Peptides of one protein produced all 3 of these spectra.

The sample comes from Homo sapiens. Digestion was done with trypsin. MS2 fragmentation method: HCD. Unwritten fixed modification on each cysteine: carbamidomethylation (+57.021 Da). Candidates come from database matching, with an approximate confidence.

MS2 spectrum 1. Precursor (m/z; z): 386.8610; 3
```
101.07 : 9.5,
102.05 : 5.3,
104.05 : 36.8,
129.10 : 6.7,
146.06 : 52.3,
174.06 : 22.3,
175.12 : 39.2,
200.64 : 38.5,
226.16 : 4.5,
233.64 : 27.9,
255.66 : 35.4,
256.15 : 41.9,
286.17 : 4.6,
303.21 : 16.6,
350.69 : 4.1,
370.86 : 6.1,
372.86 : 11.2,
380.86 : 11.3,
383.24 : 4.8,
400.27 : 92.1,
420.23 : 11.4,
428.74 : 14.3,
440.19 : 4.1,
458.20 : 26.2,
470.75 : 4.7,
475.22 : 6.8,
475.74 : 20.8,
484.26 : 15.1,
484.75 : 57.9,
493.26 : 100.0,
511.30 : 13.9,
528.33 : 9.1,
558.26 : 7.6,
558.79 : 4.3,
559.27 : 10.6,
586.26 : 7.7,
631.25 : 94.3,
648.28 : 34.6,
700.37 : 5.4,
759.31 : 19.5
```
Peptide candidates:
  [+42.0106]-MERGDQPKR (confidence 99%)
Assignments:
* 101.07 = immonium Q
* 102.05 = immonium E
* 104.05 = immonium M
* 146.06 = a1
* 174.06 = b1
* 175.12 = y1
* 200.64 = y3²⁺
* 226.16 = PK internal
* 256.15 = y4-NH3²⁺
* 303.21 = y2
* 350.69 = y6²⁺
* 380.86 = p-H2O³⁺
* 383.24 = y3-NH3
* 400.27 = y3
* 420.23 = y7-NH3²⁺
* 428.74 = y7²⁺
* 458.20 = ERGD internal
* 484.26 = y8-H2O²⁺
* 484.75 = y8-NH3²⁺
* 493.26 = y8²⁺
* 511.30 = y4-NH3
* 528.33 = y4
* 631.25 = b5
* 700.37 = y6
* 759.31 = b6

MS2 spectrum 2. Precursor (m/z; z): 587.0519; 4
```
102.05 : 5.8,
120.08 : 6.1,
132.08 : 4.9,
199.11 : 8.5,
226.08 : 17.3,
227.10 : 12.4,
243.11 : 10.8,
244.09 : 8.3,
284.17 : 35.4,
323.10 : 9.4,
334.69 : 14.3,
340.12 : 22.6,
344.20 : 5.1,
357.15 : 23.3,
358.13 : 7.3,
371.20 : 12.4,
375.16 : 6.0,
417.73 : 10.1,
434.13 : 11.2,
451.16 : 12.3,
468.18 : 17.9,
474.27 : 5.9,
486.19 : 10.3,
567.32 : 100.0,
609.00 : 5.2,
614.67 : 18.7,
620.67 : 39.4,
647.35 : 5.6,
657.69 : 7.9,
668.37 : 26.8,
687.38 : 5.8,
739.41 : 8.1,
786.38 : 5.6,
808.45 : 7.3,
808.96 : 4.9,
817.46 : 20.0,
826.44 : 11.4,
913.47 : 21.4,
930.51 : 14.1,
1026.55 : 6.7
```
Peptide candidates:
  ENNQPEPLHLFLSSATPVHSK (confidence 99%)
Assignments:
* 102.05 = a1
* 120.08 = immonium F
* 199.11 = TP internal
* 226.08 = b2-H2O
* 227.10 = PE internal
* 243.11 = NQ internal
* 244.09 = b2
* 284.17 = y5²⁺
* 334.69 = y6²⁺
* 340.12 = b3-H2O
* 357.15 = NNQ internal
* 358.13 = b3
* 371.20 = y3
* 468.18 = b4-H2O
* 486.19 = b4
* 567.32 = y5
* 620.67 = y17³⁺
* 668.37 = y6
* 687.38 = PEPLHL internal
* 739.41 = y7
* 817.46 = y15²⁺
* 826.44 = y8
* 913.47 = y9
* 930.51 = y17²⁺
* 1026.55 = y10

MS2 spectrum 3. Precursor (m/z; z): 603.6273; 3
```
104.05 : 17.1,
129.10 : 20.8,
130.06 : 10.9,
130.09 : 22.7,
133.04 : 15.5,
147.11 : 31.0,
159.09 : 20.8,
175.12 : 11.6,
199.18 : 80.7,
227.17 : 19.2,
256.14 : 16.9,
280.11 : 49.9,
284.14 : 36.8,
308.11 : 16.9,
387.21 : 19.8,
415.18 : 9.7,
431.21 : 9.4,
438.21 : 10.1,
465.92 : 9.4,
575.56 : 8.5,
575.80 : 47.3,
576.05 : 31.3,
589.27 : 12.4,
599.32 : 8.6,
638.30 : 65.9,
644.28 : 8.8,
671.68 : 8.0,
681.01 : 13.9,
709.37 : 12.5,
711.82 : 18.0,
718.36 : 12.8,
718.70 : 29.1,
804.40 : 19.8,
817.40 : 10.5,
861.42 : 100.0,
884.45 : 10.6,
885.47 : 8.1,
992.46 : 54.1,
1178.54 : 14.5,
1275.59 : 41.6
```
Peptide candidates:
  LICFPWMGGGSTHFAK (confidence 99%)
Assignments:
* 104.05 = immonium M
* 129.10 = y1-H2O
* 130.09 = y1-NH3
* 133.04 = immonium C(cam)
* 147.11 = y1
* 159.09 = immonium W
* 199.18 = a2
* 227.17 = b2
* 256.14 = PW-CO internal
* 280.11 = CF-CO internal
* 284.14 = PW internal
* 308.11 = CF internal
* 387.21 = b3
* 415.18 = PWM internal
* 431.21 = y9²⁺
* 638.30 = y12²⁺
* 711.82 = y13²⁺
* 804.40 = y8
* 817.40 = b6
* 861.42 = y9
* 992.46 = y10
* 1178.54 = y11
* 1275.59 = y12

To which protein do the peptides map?
S-acyl fatty acid synthase thioesterase, medium chain (OLAH, Q9NV23).

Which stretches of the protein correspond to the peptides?
MERGDQPKR (1-9), LICFPWMGGGSTHFAK (29-44), ENNQPEPLHLFLSSATPVHSK (116-136).

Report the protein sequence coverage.
Residue count: 46 covered of 265 total (17%).